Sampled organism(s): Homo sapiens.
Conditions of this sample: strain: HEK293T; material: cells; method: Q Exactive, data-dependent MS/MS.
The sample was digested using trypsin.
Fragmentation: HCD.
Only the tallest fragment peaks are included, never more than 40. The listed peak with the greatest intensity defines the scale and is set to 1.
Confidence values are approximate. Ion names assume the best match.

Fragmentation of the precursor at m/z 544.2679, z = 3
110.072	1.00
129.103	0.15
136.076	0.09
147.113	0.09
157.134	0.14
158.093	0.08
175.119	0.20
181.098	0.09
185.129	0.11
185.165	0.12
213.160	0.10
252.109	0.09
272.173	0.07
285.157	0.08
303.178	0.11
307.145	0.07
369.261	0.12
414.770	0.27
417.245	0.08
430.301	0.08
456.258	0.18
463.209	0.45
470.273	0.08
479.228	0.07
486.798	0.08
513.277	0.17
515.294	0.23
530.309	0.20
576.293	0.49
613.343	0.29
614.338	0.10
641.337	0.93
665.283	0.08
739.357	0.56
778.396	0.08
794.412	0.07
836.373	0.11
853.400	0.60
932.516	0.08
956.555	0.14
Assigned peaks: 110.07 immonium H | 136.08 immonium Y | 158.09 y1-NH3 | 175.12 y1 | 252.11 internal HN | 303.18 y3 | 456.26 b4 | 463.21 y4 | 513.28 b5 | 576.29 y5 | 613.34 a6 | 641.34 b6 | 739.36 y6 | 778.40 b7 | 836.37 y7-NH3 | 853.40 y7
Best candidate: RAVEGQHNYLC(+57.02)AGR
Reliability: very strong
Could also be: n/a
Mods: carbamidomethylation on C11 | Calculated monoisotopic mass: 1629.7794 Da | Error: +1.5 ppm | Share of listed intensity explained: 67% | Bond coverage: 9 of 13 | Measured neutral mass: 1629.782 Da | Order not fixed by the main ion series: R1-E4, A12-G13